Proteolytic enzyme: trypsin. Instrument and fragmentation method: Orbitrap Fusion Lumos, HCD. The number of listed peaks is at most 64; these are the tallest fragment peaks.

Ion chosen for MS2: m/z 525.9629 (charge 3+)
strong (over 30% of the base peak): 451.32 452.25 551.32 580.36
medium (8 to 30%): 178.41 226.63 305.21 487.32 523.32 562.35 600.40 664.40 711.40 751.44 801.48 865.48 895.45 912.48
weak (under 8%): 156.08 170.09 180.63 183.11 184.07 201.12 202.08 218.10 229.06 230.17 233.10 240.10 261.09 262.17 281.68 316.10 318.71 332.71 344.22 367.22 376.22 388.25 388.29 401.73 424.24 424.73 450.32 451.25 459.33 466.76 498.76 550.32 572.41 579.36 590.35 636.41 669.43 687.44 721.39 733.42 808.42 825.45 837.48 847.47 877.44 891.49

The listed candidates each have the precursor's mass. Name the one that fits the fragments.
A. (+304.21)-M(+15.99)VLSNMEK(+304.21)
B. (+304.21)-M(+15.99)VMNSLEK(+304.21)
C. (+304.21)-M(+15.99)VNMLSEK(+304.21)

Candidate A.

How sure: 99%
Assigned peaks: y1 (451.32), y2 (580.36), y3 (711.40), y4 (825.45), y5 (912.48), b1 (452.25), b2 (551.32), b3 (664.40), b4 (751.44), b5 (865.48), y2-H2O (562.35), y2-H2O++ (281.68), y4-NH3 (808.42), y5-NH3 (895.45), b2-CH4SO (487.32), b3-CH4SO (600.40), b4-CH4SO (687.44), b4-H2O (733.42), b5-CH4SO (801.48), b5-H2O (847.47), a2 (523.32), a3 (636.41), a5 (837.48), internal-LS-H2O (183.11), internal-SN-H2O (184.07), internal-LS (201.12), internal-SN (202.08), internal-ME-CO (233.10), internal-ME (261.09), cleaved tag (305.21)